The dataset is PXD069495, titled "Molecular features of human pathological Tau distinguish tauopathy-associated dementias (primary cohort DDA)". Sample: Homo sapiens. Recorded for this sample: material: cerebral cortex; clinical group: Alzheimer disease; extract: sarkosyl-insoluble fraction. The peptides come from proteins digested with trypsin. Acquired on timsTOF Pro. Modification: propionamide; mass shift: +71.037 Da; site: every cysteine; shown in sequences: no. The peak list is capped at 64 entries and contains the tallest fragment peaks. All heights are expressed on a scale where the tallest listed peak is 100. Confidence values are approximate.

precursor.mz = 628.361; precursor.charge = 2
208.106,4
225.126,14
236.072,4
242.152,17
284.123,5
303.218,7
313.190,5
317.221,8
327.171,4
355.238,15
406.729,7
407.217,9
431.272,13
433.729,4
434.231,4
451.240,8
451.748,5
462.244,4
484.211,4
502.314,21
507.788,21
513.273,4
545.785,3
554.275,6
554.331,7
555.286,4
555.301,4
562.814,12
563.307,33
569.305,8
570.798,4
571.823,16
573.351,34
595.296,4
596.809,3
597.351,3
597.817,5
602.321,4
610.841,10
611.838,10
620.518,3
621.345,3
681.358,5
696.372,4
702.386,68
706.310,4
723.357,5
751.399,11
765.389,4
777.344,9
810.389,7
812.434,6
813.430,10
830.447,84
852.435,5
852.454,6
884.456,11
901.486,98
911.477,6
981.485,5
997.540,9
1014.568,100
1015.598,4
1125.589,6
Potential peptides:
* LQLAQEAAQKR	99%
Chemical formula: C53H94N18O17
Monoisotopic mass: 1254.7044 Da
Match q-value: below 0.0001
Source protein: Plectin (PLEC, Q15149)
Protein positions: 2173-2183
Taxon: Homo sapiens
Termini: one end was not made by the enzyme
Order not shown by the fragments: K10-R11
Ions assigned: y9 1014.57, y8 901.49, y7 830.45, y6 702.39, y5 573.35, y10-NH3 2+ 563.31, y9 2+ 507.79, y4 502.31, b2 242.15, y10 2+ 571.82, b3 355.24, b2-NH3 225.13, y3 431.27, y10-H2O 2+ 562.81, y8-NH3 884.46, y7-NH3 813.43, y9-NH3 997.54, y7-NH3 2+ 407.22, y8 2+ 451.24, y7-H2O 2+ 406.73, y2 303.22, b5 554.33, y10-NH3 1125.59, y7-H2O 812.43, int QLA 313.19